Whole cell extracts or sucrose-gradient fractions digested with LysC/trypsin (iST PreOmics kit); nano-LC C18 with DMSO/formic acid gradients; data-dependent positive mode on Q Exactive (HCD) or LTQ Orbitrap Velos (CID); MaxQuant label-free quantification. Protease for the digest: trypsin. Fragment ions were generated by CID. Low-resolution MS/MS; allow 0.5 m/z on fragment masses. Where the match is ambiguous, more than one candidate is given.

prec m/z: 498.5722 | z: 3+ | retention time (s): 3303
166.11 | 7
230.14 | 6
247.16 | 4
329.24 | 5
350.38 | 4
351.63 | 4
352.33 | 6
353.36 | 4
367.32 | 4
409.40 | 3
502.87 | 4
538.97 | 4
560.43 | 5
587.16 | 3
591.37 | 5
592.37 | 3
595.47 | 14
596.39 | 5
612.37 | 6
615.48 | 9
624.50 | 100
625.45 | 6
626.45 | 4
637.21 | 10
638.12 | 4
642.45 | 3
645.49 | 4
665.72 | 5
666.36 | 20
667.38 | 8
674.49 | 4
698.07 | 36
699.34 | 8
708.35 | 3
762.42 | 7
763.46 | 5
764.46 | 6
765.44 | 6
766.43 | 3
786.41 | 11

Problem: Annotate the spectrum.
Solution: [(612.37, "y5"), (699.34, "y6 +S"), (786.41, "y7 +S"), (502.87, "y9^2+ +FA"), (560.43, "y10^2+ +D"), (624.50, "y12^2+ +GA"), (698.07, "y13^2+ +M[Oxidation]"), (247.16, "b2 +VM[Oxidation]"), (637.21, "b6"), (708.35, "b7 +A"), (674.49, "b13^2+"), (615.48, "y12-H2O^2+"), (595.47, "y5-NH3 or y11^2+"), (638.12, "b6 M+1")]

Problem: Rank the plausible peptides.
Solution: VM[Oxidation]GADFASSSQLHK (confidence 0.99)